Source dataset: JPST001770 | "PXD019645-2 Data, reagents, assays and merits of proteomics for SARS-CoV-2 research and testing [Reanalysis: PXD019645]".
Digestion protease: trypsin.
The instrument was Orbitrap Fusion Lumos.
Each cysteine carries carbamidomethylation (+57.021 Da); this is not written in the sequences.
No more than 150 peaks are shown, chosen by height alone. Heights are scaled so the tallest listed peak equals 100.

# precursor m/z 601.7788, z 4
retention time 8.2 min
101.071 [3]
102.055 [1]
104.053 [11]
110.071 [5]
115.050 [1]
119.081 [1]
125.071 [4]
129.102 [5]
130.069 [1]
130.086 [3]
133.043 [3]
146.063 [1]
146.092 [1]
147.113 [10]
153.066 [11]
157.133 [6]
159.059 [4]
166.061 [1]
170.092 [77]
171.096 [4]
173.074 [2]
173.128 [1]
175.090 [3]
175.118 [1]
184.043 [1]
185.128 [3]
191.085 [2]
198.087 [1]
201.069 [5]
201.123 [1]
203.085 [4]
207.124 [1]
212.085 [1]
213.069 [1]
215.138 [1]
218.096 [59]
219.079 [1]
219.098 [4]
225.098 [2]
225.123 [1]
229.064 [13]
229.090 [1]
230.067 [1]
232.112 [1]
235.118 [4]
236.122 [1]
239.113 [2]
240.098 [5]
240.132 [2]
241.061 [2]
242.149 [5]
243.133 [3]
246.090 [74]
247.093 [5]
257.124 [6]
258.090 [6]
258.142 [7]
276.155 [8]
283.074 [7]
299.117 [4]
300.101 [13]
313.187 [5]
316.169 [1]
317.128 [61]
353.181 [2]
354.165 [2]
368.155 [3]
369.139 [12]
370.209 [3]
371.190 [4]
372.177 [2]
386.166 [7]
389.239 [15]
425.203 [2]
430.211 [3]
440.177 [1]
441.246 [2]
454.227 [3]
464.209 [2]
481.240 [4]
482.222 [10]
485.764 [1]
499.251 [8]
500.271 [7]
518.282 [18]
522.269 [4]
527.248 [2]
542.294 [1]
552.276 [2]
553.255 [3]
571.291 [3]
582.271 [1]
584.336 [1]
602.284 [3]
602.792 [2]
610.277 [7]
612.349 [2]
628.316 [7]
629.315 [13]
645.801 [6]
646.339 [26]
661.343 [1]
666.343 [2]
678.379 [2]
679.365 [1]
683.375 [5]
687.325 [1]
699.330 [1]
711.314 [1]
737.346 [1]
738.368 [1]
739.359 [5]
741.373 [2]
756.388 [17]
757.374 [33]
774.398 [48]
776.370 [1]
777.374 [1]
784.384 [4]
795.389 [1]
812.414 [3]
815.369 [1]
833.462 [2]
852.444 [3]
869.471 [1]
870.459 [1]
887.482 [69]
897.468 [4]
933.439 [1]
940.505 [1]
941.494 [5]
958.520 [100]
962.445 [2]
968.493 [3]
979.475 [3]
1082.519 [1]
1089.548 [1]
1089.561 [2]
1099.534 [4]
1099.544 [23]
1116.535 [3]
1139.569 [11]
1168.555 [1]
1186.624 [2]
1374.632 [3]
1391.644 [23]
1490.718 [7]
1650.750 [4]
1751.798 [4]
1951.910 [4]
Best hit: MSPHSLTCVTSSHWDRPYSR
Assignment confidence: good
Mods: only the fixed ones
Elemental formula: C102H154N32O32S2
Theoretical neutral mass: 2403.0848 Da
Mass error: +0.5 ppm
Backbone bonds with an ion: 11 of 19
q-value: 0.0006
Neutral mass: 2403.086 Da
Stretches of unproven order: M1-S2, P3-H4, S5-L6, W14-R16, P17-S19
Interpreted peaks: 175.118: y1, 522.269: y4, 979.475: y7, 1116.535: y8, 645.801: y10^2, 1391.644: y11, 1490.718: y12, 1650.750: y13, 1751.798: y14, 1951.910: y16, 219.079: b2, 661.343: y5-NH3, 776.370: y6-NH3, 962.445: y7-NH3, 481.240: y7-H2O^2, 1374.632: y11-NH3, 687.325: y11-H2O^2, 737.346: y12-NH3^2, 201.069: b2-H2O, 218.096: b4-H2O^2, 191.085: a2, 104.053: Imm-M, 110.071: Imm-H, 133.043: Imm-C(cam)